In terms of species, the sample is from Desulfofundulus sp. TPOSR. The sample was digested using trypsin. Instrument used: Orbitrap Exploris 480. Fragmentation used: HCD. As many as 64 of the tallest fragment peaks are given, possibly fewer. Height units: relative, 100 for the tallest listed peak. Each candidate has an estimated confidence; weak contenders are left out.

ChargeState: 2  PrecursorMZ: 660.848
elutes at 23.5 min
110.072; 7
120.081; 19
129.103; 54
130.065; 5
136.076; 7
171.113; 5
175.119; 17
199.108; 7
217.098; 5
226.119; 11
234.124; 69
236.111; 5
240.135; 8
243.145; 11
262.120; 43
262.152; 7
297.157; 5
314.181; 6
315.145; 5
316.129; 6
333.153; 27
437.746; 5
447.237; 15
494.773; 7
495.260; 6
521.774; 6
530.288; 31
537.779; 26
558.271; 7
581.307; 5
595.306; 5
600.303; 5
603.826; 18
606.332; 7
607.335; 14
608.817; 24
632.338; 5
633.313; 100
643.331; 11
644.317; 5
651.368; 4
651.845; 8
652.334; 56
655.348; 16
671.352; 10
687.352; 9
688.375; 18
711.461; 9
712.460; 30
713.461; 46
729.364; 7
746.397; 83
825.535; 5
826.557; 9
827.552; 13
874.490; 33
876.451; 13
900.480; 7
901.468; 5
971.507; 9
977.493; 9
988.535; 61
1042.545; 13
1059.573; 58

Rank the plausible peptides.
1) NFANKIWNASR (99%)

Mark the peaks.
imm F 120.08
y1 175.12
a2 234.12
internal NK 243.15
b2 262.12
y2 262.15
internal ANK 314.18
b3-H2O 315.15
b3-NH3 316.13
b3 333.15
y7^2+ 437.75
y4 447.24
y8^2+ 494.77
y9-NH3^2+ 521.77
y9^2+ 530.29
b5-NH3 558.27
y10-NH3^2+ 595.31
y10^2+ 603.83
y5 633.31
precursor-H2O^2+ 651.85
precursor-NH3^2+ 652.33
b6-NH3 671.35
b6 688.38
y6-NH3 729.36
y6 746.40
y7 874.49
y8-NH3 971.51
y8 988.54
y9-NH3 1042.55
y9 1059.57

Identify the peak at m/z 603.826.
m/z 603.826 corresponds to y10^2+, i.e. the last 10 residues (FANKIWNASR), charge 2+.

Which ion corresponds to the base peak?
The ion y5 accounts for m/z 633.313: the last 5 residues (WNASR), charge 1+.